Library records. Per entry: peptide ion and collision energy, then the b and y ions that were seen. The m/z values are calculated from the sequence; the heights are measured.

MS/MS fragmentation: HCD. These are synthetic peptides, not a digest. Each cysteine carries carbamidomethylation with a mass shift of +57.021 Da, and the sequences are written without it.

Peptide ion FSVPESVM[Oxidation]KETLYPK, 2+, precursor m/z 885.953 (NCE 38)
147.113 <20%> [y1]
235.108 <27%> [b2]
244.166 <100%> [y2]
407.229 <13%> [y3]
520.313 <5%> [y4]
621.361 <7%> [y5]
750.403 <7%> [y6]
878.498 <7%> [y7]

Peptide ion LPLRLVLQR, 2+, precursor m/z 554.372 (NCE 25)
175.119 <100%> [y1]
303.178 <9%> [y2]
416.262 <9%> [y3]
449.303 <9%> [y7(2+)]
467.316 <13%> [b8(2+)]
480.329 <21%> [b4]
628.414 <19%> [y5]
692.482 <18%> [b6]
805.566 <11%> [b7]
933.624 <68%> [b8]

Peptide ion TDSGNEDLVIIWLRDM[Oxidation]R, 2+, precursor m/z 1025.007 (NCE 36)
175.119 <53%> [y1]
217.082 <22%> [b2]
322.154 <100%> [y2]
475.178 <10%> [b5]
665.887 <33%> [y10(2+)]
719.248 <26%> [b7]
832.332 <20%> [b8]
916.970 <23%> [y15(2+)]
931.400 <20%> [b9]
1727.860 <22%> [b15]

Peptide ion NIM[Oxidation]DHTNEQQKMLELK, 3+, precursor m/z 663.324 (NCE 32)
147.113 <77%> [y1]
228.134 <44%> [b2]
260.197 <100%> [y2]
375.170 <15%> [b3]
389.239 <17%> [y3]
502.324 <13%> [y4]
630.834 <8%> [y10(2+)]
633.364 <38%> [y5]
681.358 <15%> [y11(2+)]
743.824 <11%> [b12(2+)]
749.888 <48%> [y12(2+)]
761.459 <30%> [y6]
807.401 <28%> [y13(2+)]
864.888 <14%> [b14(2+)]
880.919 <88%> [y14(2+)]
889.518 <13%> [y7]
937.461 <9%> [y15(2+)]
971.389 <17%> [b8]
1099.447 <13%> [b9]
1260.662 <10%> [y10]
1361.709 <12%> [y11]

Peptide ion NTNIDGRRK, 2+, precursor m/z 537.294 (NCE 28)
147.113 <44%> [y1]
216.098 <32%> [b2]
258.672 <73%> [y4(2+)]
330.141 <11%> [b3]
429.749 <13%> [y7(2+)]
443.225 <22%> [b4]
464.241 <99%> [b8(2+)]
480.273 <17%> [y8(2+)]
516.336 <100%> [y4]
558.252 <46%> [b5]

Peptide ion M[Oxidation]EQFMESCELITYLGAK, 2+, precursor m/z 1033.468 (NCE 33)
147.113 <20%> [y1]
275.171 <100%> [y3]
277.085 <27%> [b2]
388.255 <85%> [y4]
405.144 <89%> [b3]
551.319 <68%> [y5]
552.212 <20%> [b4]
652.366 <98%> [y6]
765.451 <43%> [y7]
878.535 <14%> [y8]
1167.608 <27%> [y10]
1254.640 <85%> [y11]
1383.682 <51%> [y12]

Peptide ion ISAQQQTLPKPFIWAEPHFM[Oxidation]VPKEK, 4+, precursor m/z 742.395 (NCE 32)
147.113 <20%> [y1]
201.123 <57%> [b2]
276.155 <22%> [y2]
400.219 <11%> [b4]
404.250 <5%> [y3]
501.303 <57%> [y4]
516.271 <18%> [y8(2+)]
528.278 <7%> [b5]
564.797 <100%> [y9(2+)]
600.372 <9%> [y5]
624.655 <10%> [y15(3+)]
629.318 <14%> [y10(2+)]
664.837 <13%> [y11(2+)]
699.705 <6%> [y17(3+)]
737.399 <11%> [y18(3+)]
747.407 <8%> [y6]
757.384 <15%> [b7]
757.877 <26%> [y12(2+)]
813.768 <11%> [y20(3+)]
814.419 <24%> [y13(2+)]
856.454 <25%> [y21(3+)]
894.475 <33%> [y7]
899.140 <7%> [y22(3+)]
922.819 <15%> [y23(3+)]
936.479 <59%> [y15(2+)]
951.830 <29%> [y24(3+)]
967.521 <8%> [b9]
1031.534 <8%> [y8]
1049.053 <54%> [y17(2+)]
1105.595 <7%> [y18(2+)]
1128.587 <47%> [y9]
1156.119 <12%> [y19(2+)]
1220.148 <11%> [y20(2+)]
1257.630 <13%> [y10]
1328.667 <12%> [y11]
1514.746 <10%> [y12]

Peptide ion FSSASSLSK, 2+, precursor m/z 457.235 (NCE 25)
147.113 <6%> [y1]
234.145 <4%> [y2]
235.108 <39%> [b2]
340.185 <3%> [y7(2+)]
383.701 <3%> [y8(2+)]
434.261 <3%> [y4]
521.293 <12%> [y5]
592.330 <17%> [y6]
679.362 <100%> [y7]
766.394 <51%> [y8]

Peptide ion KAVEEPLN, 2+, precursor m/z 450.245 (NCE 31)
133.061 <100%> [y1]
200.139 <2%> [b2]
246.145 <5%> [y2]
279.150 <1%> [b5(2+)]
299.208 <8%> [b3]
327.676 <1%> [b6(2+)]
343.198 <9%> [y3]
428.250 <8%> [b4]
557.293 <64%> [b5]
654.346 <19%> [b6]
767.430 <27%> [b7]

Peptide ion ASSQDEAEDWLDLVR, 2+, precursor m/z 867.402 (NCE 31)
159.076 <28%> [b2]
175.119 <55%> [y1]
246.108 <2%> [b3]
274.187 <28%> [y2]
374.167 <6%> [b4]
387.271 <73%> [y3]
489.194 <14%> [b5]
502.298 <63%> [y4]
615.382 <50%> [y5]
618.237 <7%> [b6]
689.274 <4%> [b7]
744.852 <1%> [y12(2+)]
801.462 <92%> [y6]
818.316 <2%> [b8]
831.884 <1%> [y14(2+)]
916.489 <76%> [y7]
933.343 <3%> [b9]
1045.531 <83%> [y8]
1116.568 <100%> [y9]
1119.422 <1%> [b10]
1232.507 <1%> [b11]
1245.611 <46%> [y10]
1360.638 <75%> [y11]
1488.697 <5%> [y12]
1575.729 <4%> [y13]

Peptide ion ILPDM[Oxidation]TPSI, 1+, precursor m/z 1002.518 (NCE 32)
132.102 <1%> [y1]
219.134 <10%> [y2]
227.175 <12%> [b2]
316.187 <100%> [y3]
324.228 <1%> [b3]
417.234 <32%> [y4]
439.255 <1%> [b4]
564.270 <4%> [y5]
586.291 <4%> [b5]
679.297 <2%> [y6]
687.338 <10%> [b6]
776.349 <99%> [y7]
871.423 <3%> [b8]
889.434 <10%> [y8]

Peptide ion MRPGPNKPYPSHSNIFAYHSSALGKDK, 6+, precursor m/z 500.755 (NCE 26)
147.113 <21%> [y1]
224.132 <13%> [y4(2+)]
262.140 <21%> [y2]
270.142 <10%> [b5(2+)]
280.674 <10%> [y5(2+)]
288.149 <82%> [b2]
314.838 <31%> [y9(3+)]
316.192 <3%> [y6(2+)]
327.163 <7%> [b6(2+)]
359.708 <6%> [y7(2+)]
369.193 <11%> [y10(3+)]
380.199 <7%> [b10(3+)]
390.235 <7%> [y3]
391.211 <16%> [b7(2+)]
392.872 <2%> [y11(3+)]
403.224 <45%> [y8(2+)]
439.737 <8%> [b8(2+)]
441.895 <11%> [y12(3+)]
442.223 <39%> [b4]
447.256 <91%> [y4]
454.896 <30%> [b12(3+)]
471.754 <76%> [y9(2+)]
479.589 <9%> [y13(3+)]
483.907 <15%> [b13(3+)]
517.604 <4%> [y14(3+)]
521.269 <16%> [b9(2+)]
521.921 <65%> [b14(3+)]
539.276 <5%> [b5]
546.614 <7%> [y15(3+)]
553.285 <25%> [y10(2+)]
559.616 <61%> [b15(3+)]
569.795 <4%> [b10(2+)]
588.804 <100%> [y11(2+)]
592.301 <22%> [y16(3+)]
608.638 <14%> [b16(3+)]
613.311 <23%> [b11(2+)]
621.311 <11%> [y17(3+)]
631.377 <10%> [y6]
632.318 <27%> [b17(3+)]
653.319 <75%> [b6]
653.662 <97%> [y18(3+)]
662.338 <55%> [y12(2+)]
681.840 <12%> [b12(2+)]
708.017 <12%> [y19(3+)]
718.409 <14%> [y7]
718.880 <14%> [y13(2+)]
775.902 <4%> [y14(2+)]
781.414 <28%> [b7]
805.441 <18%> [y8]
819.418 <7%> [y15(2+)]
838.920 <5%> [b15(2+)]
947.973 <12%> [b17(2+)]